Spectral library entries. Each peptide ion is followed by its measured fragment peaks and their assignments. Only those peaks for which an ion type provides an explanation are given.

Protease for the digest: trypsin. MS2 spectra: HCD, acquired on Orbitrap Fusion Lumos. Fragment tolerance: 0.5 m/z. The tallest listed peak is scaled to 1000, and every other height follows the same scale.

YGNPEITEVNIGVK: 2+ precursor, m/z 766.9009
221.1 239 (b2)
303.2 258 (y3)
307.1 85 (a3)
335.2 366 (b3)
415.3 65 (b4-NH3)
416.3 182 (y4)
530.4 265 (y5)
531.4 78 (y5 M+1)
544.3 170 (b5-NH3)
551.3 63 (y10²⁺)
561.3 146 (b5)
591.1 161 (y11-H2O²⁺)
600.1 969 (y11²⁺)
629.4 317 (y6)
630.4 89 (y6 M+1)
657.4 89 (b6-NH3 or y12²⁺)
757.3 69 (b7-H2O)
859.5 1000 (y8)
860.5 428 (y8 M+1)
972.6 719 (y9)
973.6 302 (y9 M+1)
1101.6 346 (y10)
1102.7 142 (y10 M+1)
1198.7 745 (y11)
1199.6 438 (y11 M+1)
Estimated probability: 99%

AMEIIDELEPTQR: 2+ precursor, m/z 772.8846
203.1 38 (b2)
304.2 13 (a3)
332.2 72 (b3)
445.3 24 (b4)
501.3 88 (y4)
502.4 19 (y4 M+1)
630.4 37 (y5)
743.5 33 (y6)
744.5 13 (y6 M+1)
854.5 18 (y7-H2O)
855.5 23 (y7-NH3)
872.5 1000 (y7)
873.4 402 (y7 M+1)
987.5 120 (y8)
988.5 44 (y8 M+1)
1100.6 96 (y9)
1101.6 44 (y9 M+1)
1213.7 29 (y10)
Estimated probability: 99%